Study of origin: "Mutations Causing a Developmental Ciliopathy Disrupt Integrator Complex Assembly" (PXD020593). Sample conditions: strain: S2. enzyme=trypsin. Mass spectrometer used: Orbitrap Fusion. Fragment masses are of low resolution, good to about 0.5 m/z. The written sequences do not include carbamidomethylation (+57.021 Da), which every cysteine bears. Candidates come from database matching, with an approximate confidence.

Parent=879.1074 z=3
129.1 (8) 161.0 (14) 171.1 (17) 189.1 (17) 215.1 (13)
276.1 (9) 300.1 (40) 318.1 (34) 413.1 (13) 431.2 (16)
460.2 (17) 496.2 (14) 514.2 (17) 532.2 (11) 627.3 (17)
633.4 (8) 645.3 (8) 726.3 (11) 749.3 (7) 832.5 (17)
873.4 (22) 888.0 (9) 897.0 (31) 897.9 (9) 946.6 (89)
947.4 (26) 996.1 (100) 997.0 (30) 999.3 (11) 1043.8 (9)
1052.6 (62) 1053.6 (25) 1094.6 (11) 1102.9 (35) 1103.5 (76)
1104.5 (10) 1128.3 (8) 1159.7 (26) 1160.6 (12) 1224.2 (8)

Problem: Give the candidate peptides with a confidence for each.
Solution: TSELTLVVENVGKHESYSSDALEK, 99%

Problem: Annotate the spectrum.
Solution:
y2: 276.1
y4: 460.2
y7: 749.3
y9: 999.3
y10: 1128.3
y11^2+: 633.4
y15^2+: 832.5
y16^2+: 897.0
y17^2+: 946.6
y18^2+: 996.1
y19^2+: 1052.6
y20^2+: 1103.5
y21^2+: 1159.7
y22^2+: 1224.2
b2: 189.1
b3: 318.1
b4: 431.2
b5: 532.2
y1-18: 129.1
y16-18^2+: 888.0
b2-18: 171.1
b3-18: 300.1
b4-18: 413.1
b5-18: 514.2
b6-18: 627.3
a2: 161.0
p-18^3+: 873.4

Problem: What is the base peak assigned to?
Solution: m/z 996.1 is due to y18^2+, that is, the last 18 residues (VVENVGKHESYSSDALEK), charge 2+.

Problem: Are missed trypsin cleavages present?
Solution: Yes: after K13 (1 in all).

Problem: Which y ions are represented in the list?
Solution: y2, y4, y7, y9, y10, y11, y15, y16, y17, y18, y19, y20, y21 and y22.

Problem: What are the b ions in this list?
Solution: b2, b3, b4 and b5.